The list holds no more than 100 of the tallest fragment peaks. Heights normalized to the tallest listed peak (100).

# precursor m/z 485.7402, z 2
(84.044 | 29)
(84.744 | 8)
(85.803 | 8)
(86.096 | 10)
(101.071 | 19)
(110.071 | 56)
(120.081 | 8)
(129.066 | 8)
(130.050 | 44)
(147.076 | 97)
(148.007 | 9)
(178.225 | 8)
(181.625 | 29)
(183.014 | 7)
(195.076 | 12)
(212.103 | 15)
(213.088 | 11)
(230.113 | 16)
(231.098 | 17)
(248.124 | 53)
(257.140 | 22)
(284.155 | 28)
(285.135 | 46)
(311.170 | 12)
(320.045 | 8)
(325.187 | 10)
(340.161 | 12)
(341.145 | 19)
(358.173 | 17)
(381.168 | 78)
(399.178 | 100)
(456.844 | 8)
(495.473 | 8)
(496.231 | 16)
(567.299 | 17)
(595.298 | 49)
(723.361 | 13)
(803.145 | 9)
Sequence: HFNPVQTQ (near certain, 99%)
Mods: none | Molecular formula: C43H63N13O13 | Observed mass: 969.466 Da
Annotation: 147.076 [y1 +Q], 248.124 [y2 +T], 285.135 [b2 +HF], 399.178 [b3 +N], 496.231 [b4 +P], 595.298 [b5 +V], 723.361 [b6 +Q], 129.066 [y1-H2O], 130.050 [y1-NH3], 230.113 [y2-H2O], 231.098 [y2-NH3], 358.173 [y3-H2O], 381.168 [b3-H2O], 257.140 [a2], 212.103 [int(NP)], 311.170 [int(NPV)], 325.187 [int(PVQ)], 84.044 [immonium Q-NH3], 101.071 [immonium Q], 110.071 [immonium H], 120.081 [immonium F]

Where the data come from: Sample: Arabidopsis thaliana. Conditions of this sample: genotype: DCS3 overexpression (HA tag); treatment: immunoprecipitation bait DCS3 (HA tag). Peptides were generated by digestion with trypsin. Acquired on Orbitrap Fusion with HCD.